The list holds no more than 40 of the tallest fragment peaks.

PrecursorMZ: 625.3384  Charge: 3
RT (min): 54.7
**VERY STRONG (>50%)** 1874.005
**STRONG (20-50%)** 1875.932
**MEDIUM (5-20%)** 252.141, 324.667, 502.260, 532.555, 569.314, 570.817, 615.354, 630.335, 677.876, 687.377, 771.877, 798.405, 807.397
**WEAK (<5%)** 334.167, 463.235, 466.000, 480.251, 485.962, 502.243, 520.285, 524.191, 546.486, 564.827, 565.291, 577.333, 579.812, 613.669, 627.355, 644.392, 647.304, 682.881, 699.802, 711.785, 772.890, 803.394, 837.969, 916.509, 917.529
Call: PSPIDHTPLLSTLPETR (85%); or another sequence or form (15%)
Mods: none
Calculated mass: 1872.9945 Da
Precursor mass error: -0.6 ppm
Intensity explained: 41%
From protein: mitochondrial processing peptidase (CHLRE_12g523850v5, A8J5P7)
What each peak is: y(4) = 502.260 | b(11) 2+ = 579.812 | b(12) 2+ = 630.335 | b(13)-H2O 2+ = 677.876 | y(12) 2+ = 682.881 | y(8) = 916.509 | precursor = 1874.005

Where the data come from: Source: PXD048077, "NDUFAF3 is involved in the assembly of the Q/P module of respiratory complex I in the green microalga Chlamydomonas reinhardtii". Sample from Chlamydomonas reinhardtii. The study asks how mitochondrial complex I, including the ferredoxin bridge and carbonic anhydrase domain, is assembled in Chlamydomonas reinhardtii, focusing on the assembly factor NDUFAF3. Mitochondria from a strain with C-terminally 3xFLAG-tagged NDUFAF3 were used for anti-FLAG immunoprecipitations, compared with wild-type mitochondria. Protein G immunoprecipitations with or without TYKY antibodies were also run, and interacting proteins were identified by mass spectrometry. The sample: material: purified mitochondria; extract: immunoprecipitation eluate. Digested with trypsin. Analysis was carried out on Q Exactive.